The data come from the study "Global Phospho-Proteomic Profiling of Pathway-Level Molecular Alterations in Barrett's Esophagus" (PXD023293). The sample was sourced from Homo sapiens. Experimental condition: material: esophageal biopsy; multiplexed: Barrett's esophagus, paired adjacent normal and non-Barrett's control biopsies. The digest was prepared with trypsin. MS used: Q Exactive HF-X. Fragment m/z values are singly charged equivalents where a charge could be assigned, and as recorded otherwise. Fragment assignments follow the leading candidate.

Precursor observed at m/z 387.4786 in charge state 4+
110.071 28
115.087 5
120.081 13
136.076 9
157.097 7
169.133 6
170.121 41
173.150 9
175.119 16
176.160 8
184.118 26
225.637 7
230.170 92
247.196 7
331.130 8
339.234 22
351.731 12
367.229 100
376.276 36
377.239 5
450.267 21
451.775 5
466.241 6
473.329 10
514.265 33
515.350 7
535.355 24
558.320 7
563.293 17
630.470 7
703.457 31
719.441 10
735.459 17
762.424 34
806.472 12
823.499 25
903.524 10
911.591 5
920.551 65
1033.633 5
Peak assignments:
- y1+ +K(tmt), 376.276
- y5+, 823.499
- y6+ +P, 920.551
- y7+ +L, 1033.633
- b1+ +(tmt)-H, 367.229
- b1++, 184.118
- b2+ +M(ox), 514.265
- y2-NH3+, 515.350
- y4-NH3+, 719.441
- y5-NH3+, 806.472
- y6-NH3+, 903.524
- y6-H2O++, 451.775
- b2-CH4SO+, 450.267
- a1+, 339.234
- H immonium, 110.071
- F immonium, 120.081
- intact tag, 230.170
Best hit: (tmt)-HM(ox)LPSGFRK(tmt)
ID confidence: 99%
Mods: a TMT 6/10/11-plex tag on the N-terminus, oxidation on M2 and a TMT 6/10/11-plex tag on K9
Calculated mass: 1545.8855 Da
Explained intensity: 63%
Cleavages seen: 5 of 8
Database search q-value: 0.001
From protein: Large ribosomal subunit protein eL32 (RPL32, P62910)
Residues: 68-76
Measured neutral mass: 1545.885 Da
Order not shown by the fragments: S5-R8